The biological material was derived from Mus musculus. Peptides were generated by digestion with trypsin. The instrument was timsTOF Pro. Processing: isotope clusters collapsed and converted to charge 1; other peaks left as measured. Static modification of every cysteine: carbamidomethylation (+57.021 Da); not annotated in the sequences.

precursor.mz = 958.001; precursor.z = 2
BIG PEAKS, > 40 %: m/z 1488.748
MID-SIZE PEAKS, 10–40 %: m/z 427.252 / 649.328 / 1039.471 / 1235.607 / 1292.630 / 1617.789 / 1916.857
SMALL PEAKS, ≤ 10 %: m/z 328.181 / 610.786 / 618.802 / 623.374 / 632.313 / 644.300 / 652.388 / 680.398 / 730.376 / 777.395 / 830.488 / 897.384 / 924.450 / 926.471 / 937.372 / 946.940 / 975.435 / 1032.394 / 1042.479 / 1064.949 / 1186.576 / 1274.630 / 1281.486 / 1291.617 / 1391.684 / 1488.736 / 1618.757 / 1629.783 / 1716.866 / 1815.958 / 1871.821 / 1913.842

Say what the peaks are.
427.25 (b4); 623.37 (b6); 632.31 (y5-NH3); 649.33 (y5); 680.40 (b7); 777.40 (y6); 924.45 (y7); 1039.47 (y8); 1235.61 (y10); 1274.63 (y11-H2O); 1292.63 (y11); 1391.68 (y12); 1488.75 (y13); 1617.79 (y14); 1716.87 (y15); 1815.96 (y16)

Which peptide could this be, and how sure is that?
VVVEPVGPVDFQPETFR (almost certain, 99%)

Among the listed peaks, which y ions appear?
y5, y6, y7, y8, y10, y11, y12, y13, y14, y15 and y16.